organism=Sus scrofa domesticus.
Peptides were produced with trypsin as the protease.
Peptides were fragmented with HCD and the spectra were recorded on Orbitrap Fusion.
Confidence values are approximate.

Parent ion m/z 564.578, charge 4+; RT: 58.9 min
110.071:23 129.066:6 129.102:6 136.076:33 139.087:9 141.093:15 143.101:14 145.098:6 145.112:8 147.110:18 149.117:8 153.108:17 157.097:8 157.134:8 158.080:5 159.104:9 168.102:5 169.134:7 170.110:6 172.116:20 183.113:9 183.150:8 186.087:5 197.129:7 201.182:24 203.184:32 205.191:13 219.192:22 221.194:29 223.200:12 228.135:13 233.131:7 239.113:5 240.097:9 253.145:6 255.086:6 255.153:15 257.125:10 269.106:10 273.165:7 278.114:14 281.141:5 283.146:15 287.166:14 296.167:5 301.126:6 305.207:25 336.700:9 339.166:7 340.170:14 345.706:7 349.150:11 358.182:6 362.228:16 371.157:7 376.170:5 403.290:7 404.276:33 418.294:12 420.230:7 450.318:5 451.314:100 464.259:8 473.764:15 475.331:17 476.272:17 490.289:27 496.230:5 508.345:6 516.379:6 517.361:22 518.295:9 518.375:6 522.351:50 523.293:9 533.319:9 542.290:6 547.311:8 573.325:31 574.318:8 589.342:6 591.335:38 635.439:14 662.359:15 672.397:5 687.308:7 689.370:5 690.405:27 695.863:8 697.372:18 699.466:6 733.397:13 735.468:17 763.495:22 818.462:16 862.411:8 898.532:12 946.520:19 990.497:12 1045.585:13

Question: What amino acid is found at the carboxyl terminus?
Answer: Lysine, written K.

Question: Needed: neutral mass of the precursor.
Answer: 2254.283 Da, the result of (m/z minus 1.00728) times 4.

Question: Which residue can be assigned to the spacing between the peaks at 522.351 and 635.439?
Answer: Delta = 113.088; match: leucine or isoleucine (L/I) (residue mass 113.084).

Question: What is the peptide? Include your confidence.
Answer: [+304.2054]-GQTVQQVYNAVGALAK[+304.2054]
How sure: secure, 99%

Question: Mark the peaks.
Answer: 451.314: y1, 522.351: y2, 635.439: y3, 763.495: y5, 362.228: b1, 490.289: b2, 591.335: b3, 690.405: b4, 818.462: b5, 946.520: b6, 1045.585: b7, 573.325: b3-H2O, 672.397: b4-H2O, 349.150: internal-YNA, 136.076: imm. Y, 305.207: cleaved tag

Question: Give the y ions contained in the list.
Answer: y1, y2, y3 and y5.

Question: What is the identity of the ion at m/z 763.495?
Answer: Peak at m/z 763.495, assigned y5: the last 5 residues (GALAK), charge 1+.

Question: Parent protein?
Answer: Myosin-4 (MYH4, Q9TV62), residues 417 to 432; number of other genes with the same peptide: 5.